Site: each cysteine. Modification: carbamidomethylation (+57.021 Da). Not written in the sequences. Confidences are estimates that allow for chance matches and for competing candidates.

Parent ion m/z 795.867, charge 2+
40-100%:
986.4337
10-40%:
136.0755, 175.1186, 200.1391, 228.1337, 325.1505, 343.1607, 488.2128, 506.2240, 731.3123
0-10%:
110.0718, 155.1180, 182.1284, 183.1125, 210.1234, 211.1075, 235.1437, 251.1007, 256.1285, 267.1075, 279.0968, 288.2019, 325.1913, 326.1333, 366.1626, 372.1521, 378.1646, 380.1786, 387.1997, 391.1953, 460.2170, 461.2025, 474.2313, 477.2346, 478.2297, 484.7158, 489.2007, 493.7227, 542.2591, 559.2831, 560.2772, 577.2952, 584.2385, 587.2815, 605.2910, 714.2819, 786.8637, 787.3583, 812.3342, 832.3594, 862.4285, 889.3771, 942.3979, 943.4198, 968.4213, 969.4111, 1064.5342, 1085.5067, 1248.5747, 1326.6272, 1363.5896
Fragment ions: 986.4337 [y9] | 136.0755 [Imm-Y] | 200.1391 [a2] | 343.1607 [b3] | 506.2240 [b4] | 228.1337 [b2] | 731.3123 [y6] | 175.1186 [y1] | 488.2128 [b4-H2O] | 325.1505 [b3-H2O] | 1085.5067 [y10] | 326.1333 [b3-NH3] | 1363.5896 [y12] | 378.1646 [VDY internal] | 489.2007 [b4-NH3] | 279.0968 [DY internal] | 478.2297 [a4] | 587.2815 [b5-H2O] | 211.1075 [b2-NH3] | 1248.5747 [y11] | 969.4111 [y9-NH3] | 889.3771 [y8] | 251.1007 [DY-CO internal] | 210.1234 [b2-H2O] | 493.7227 [y9²⁺] | 968.4213 [y9-H2O] | 605.2910 [b5] | 577.2952 [a5] | 387.1997 [y3] | 787.3583 [p-H2O²⁺+i] | 256.1285 [PGT internal] | 477.2346 [VDYV internal] | 474.2313 [y4] | 786.8637 [p-H2O²⁺] | 484.7158 [y9-H2O²⁺] | 832.3594 [y7] | 714.2819 [y6-NH3]
Plausible peptides:
* QVDYVPGTPCSPDR: near certain, 99%
Chemical formula: C67H103N19O24S; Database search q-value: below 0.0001

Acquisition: Enzyme used for proteolysis: trypsin. Spectra were acquired by HCD fragmentation; the instrument was Q Exactive.